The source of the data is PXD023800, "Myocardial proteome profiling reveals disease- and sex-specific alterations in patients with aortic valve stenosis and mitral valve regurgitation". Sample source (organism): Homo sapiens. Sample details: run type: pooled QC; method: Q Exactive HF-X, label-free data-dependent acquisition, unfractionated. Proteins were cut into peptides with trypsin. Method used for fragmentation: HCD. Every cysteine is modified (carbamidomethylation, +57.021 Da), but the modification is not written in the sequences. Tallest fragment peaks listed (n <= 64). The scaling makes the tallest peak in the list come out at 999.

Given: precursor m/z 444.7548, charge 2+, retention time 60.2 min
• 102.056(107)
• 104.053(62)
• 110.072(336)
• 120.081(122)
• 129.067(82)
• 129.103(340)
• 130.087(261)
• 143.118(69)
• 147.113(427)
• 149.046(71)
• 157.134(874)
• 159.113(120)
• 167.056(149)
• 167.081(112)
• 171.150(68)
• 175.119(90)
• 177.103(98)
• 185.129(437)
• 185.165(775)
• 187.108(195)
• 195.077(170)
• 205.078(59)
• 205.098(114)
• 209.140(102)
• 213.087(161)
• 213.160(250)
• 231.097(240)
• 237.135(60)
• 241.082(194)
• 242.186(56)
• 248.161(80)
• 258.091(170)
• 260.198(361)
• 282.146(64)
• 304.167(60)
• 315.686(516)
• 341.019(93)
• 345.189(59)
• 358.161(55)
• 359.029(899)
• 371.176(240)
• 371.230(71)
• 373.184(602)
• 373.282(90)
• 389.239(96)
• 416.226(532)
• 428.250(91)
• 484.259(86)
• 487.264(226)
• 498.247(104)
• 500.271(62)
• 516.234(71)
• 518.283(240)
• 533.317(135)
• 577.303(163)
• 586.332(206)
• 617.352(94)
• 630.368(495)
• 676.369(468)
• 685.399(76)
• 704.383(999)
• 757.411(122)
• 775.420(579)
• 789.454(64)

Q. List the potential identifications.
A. LASVEELK (confident)

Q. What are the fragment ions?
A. 102.056 = E immonium | 129.103 = y1-H2O | 130.087 = y1-NH3 | 147.113 = y1 | 157.134 = a2 | 185.129 = b2 | 242.186 = y2-H2O | 260.198 = y2 | 358.161 = internal VEE | 371.230 = b4 | 389.239 = y3 | 500.271 = b5 | 518.283 = y4 | 617.352 = y5 | 704.383 = y6 | 757.411 = y7-H2O | 775.420 = y7

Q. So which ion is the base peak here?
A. m/z 704.383 is labelled y6, which refers to the last 6 residues (SVEELK), charge 1+.

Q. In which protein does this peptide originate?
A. Pyruvate dehydrogenase E1 component subunit alpha, somatic form, mitochondrial (PDHA1, P08559), residues 329 to 336.